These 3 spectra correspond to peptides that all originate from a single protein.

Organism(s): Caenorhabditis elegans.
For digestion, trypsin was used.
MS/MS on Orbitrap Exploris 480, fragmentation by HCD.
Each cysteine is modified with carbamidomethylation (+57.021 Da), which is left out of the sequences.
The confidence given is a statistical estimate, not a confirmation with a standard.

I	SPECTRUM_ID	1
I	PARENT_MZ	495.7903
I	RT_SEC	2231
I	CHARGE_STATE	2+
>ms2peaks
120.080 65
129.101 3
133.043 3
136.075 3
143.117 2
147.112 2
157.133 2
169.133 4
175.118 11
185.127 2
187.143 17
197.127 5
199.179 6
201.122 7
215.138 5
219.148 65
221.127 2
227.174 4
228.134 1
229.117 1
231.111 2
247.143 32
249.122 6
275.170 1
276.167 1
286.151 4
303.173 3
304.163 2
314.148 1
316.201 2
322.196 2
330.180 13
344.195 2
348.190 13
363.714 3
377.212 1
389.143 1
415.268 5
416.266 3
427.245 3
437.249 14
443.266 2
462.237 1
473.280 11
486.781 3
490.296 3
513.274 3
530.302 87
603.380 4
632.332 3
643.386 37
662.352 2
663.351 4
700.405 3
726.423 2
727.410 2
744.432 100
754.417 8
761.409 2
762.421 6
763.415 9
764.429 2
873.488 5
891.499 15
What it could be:
* VFTIGGIQR | 99%
Fragment ions: {"120.08": "imm. F", "175.12": "y1", "187.14": "internal TI-CO", "197.13": "internal TI-H2O", "215.14": "internal TI", "219.15": "a2", "221.13": "internal FT-CO", "228.13": "internal IGG", "231.11": "internal FT-H2O", "247.14": "b2", "249.12": "internal FT", "286.15": "y2-NH3", "303.17": "y2", "322.20": "y6^2", "330.18": "b3-H2O", "348.19": "b3", "363.71": "y7-H2O^2", "437.25": "y8-H2O^2", "443.27": "b4-H2O", "473.28": "y4", "486.78": "p-H2O^2", "513.27": "y5-NH3", "530.30": "y5", "643.39": "y6", "726.42": "y7-H2O", "727.41": "y7-NH3", "744.43": "y7", "873.49": "y8-H2O", "891.50": "y8"}

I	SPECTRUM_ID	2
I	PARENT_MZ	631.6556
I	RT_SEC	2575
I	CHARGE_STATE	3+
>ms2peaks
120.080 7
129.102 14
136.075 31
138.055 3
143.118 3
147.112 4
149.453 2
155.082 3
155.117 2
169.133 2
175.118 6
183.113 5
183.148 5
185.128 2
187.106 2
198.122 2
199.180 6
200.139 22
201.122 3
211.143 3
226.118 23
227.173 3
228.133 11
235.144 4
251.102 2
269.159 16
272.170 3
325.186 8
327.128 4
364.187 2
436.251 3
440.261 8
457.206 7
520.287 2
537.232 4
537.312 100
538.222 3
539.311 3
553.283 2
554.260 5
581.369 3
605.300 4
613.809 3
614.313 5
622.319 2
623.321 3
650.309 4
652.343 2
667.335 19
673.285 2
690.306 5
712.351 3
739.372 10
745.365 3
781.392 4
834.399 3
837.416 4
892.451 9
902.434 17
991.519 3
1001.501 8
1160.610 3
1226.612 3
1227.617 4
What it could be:
* NLNDPLPQVYSDPPAPR | 99%
Fragment ions: {"136.08": "imm. Y", "175.12": "y1", "183.15": "internal PL-CO", "198.12": "internal PQ-CO", "200.14": "a2", "211.14": "internal PL", "226.12": "internal PQ", "228.13": "b2", "251.10": "internal YS", "269.16": "y5^2", "272.17": "y2", "325.19": "internal PQV", "327.13": "internal NDP", "436.25": "internal PLPQ", "440.26": "y4", "457.21": "b4", "520.29": "y5-NH3", "537.23": "b5-NH3", "537.31": "y5", "554.26": "b5", "605.30": "y11-NH3^2", "613.81": "y11^2", "650.31": "b6-NH3", "652.34": "y6", "667.34": "b6", "690.31": "internal PQVYSD", "739.37": "y7", "892.45": "b8", "902.43": "y8", "991.52": "b9", "1001.50": "y9", "1226.61": "y11", "1227.62": "y11 iso1"}

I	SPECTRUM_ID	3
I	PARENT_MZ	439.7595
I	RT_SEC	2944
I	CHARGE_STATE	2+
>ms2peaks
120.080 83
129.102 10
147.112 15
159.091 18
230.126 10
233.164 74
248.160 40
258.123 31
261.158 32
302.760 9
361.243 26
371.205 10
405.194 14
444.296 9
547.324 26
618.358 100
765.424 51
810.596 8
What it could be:
* LFAWLTK | 99%
Fragment ions: {"120.08": "imm. F", "129.10": "y1-H2O", "147.11": "y1", "159.09": "imm. W", "230.13": "internal AW-CO", "233.16": "a2", "248.16": "y2", "258.12": "internal AW", "261.16": "b2", "361.24": "y3", "371.21": "internal AWL", "547.32": "y4", "618.36": "y5", "765.42": "y6"}

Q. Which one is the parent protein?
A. WDHD1/CFT4 second beta-propeller domain-containing protein (ctf-4, Q19520).

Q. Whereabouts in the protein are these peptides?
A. NLNDPLPQVYSDPPAPR (418-434), VFTIGGIQR (595-603), LFAWLTK (812-818).

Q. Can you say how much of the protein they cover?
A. 3% of the sequence (33 out of 1101 residues).